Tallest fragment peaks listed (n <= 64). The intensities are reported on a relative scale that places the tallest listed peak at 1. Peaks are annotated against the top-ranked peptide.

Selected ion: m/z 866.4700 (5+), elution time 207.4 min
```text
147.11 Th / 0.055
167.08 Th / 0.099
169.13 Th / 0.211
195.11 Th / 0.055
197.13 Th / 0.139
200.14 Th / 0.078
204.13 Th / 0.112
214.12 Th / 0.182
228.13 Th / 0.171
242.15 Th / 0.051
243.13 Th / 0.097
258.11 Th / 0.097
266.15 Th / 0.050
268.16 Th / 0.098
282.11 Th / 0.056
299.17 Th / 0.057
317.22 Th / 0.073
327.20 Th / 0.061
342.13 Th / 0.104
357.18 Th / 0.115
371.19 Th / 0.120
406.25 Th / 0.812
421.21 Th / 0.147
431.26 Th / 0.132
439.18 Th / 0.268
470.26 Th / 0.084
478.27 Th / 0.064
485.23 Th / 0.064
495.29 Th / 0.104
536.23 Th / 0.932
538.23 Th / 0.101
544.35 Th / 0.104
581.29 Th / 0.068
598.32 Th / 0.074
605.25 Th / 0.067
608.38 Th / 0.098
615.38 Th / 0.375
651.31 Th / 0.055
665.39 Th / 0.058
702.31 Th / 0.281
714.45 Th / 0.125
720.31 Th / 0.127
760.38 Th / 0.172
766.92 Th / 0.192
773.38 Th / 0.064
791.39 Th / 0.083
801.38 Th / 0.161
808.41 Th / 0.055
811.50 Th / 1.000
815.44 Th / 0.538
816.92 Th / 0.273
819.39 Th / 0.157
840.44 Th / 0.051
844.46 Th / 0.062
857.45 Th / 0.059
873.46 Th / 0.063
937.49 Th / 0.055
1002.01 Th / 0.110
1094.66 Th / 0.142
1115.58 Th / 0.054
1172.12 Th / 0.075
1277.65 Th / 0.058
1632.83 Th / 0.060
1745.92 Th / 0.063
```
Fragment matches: 147.11 is y1, 169.13 is VP-CO internal, 195.11 is PP internal, 197.13 is VP internal, 200.14 is NL-CO internal, 204.13 is y2, 214.12 is b2, 228.13 is NL internal, 242.15 is QL internal, 243.13 is LE internal, 258.11 is QE internal, 268.16 is PVA internal, 299.17 is ALN internal, 317.22 is y3, 327.20 is b3, 342.13 is PED internal, 357.18 is QDL internal, 371.19 is IQE internal, 406.25 is y8(2+), 421.21 is PPPE internal, 431.26 is y4, 439.18 is PPED internal, 470.26 is ELNL internal, 495.29 is PVALN internal, 536.23 is PPPED internal, 544.35 is y5, 608.38 is PVALNI internal, 615.38 is y6, 714.45 is y7, 760.38 is b13(2+), 766.92 is y15(2+), 808.41 is b14-NH3(2+), 811.50 is y8, 815.44 is y16(2+), 816.92 is b14(2+), 873.46 is b15(2+), 937.49 is b16(2+), 1002.01 is b17(2+), 1094.66 is y11, 1115.58 is b19(2+), 1172.12 is b20(2+), 1277.65 is b11, 1632.83 is b14, 1745.92 is b15
Candidates, best first:
* VNLSQDLEHQLQNIIQELNLEILPPPEDPSVPVALNIGK isolated at M+1 (confidence 0.90)
PTMs: none
Formula: C193H316N50O62
Matched intensity: 82%
Cleavages seen: 21 of 38
Protein's organism: Homo sapiens
Precursor neutral mass: 4327.314 Da (M+1 peak)

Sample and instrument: Material from Homo sapiens was analysed. Sample details: run type: fraction series; strain: HEK293; material: cells; dose: 250 µg peptide; fraction: 02. Enzymatic digestion was performed using trypsin. Fragmentation = HCD.